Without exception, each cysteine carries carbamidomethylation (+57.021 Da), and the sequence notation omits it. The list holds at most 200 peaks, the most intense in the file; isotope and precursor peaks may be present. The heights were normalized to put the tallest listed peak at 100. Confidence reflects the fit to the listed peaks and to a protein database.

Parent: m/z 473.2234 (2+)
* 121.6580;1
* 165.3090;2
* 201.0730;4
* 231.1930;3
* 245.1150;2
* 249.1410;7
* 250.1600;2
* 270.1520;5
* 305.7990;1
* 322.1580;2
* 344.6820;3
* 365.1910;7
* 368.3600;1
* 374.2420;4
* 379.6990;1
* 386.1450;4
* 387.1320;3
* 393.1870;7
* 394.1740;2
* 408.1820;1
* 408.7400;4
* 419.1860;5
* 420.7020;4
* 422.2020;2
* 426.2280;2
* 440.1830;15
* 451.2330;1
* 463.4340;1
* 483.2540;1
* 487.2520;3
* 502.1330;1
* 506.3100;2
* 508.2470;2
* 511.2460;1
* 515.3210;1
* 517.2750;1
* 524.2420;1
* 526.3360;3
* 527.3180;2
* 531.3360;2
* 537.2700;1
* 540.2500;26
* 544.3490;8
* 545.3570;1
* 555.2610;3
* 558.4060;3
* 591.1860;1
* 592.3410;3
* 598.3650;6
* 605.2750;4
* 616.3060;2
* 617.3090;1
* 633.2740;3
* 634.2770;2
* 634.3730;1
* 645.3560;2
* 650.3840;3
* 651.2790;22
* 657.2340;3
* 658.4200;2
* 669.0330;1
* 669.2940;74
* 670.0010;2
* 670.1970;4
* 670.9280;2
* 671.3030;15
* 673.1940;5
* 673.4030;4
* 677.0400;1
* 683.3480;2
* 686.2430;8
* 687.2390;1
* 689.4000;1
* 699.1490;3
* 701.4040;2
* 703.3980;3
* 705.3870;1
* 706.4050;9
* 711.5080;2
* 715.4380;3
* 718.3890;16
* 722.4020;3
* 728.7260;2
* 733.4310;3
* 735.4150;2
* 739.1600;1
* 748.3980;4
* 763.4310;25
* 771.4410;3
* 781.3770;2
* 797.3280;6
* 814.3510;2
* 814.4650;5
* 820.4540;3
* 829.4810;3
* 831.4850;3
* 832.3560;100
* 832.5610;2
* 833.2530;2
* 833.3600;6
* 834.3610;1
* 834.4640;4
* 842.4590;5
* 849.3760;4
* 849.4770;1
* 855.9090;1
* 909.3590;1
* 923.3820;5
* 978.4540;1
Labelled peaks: 245.1150 -> y2-NH3, 393.1870 -> y3, 440.1830 -> int. YEF, 540.2500 -> y4, 651.2790 -> y5-H2O, 669.2940 -> y5, 814.3510 -> y6-H2O, 832.3560 -> y6, 833.3600 -> y6 M+1, 834.3610 -> y6 M+2
Best hit: LYEFMDK (high)
Modifications: none | Error: +0.9 ppm | Share of listed intensity explained: 45% | Backbone bonds with an ion: 4 of 6 | Residues the ladder does not order: M5-K7

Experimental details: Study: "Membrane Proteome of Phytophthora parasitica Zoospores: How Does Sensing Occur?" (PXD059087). The sample is from Phytophthora nicotianae. Conditions of this sample: material: zoospore flagella membrane fraction; time: zoospore stage; medium: V8 liquid medium, then 2% water agar for 7 days, zoospores released in water; extract: membrane-enriched (Mem-PER), SDS-PAGE gel band in-gel tryptic digest. Protein digestion was performed with trypsin. Spectra from timsTOF Pro.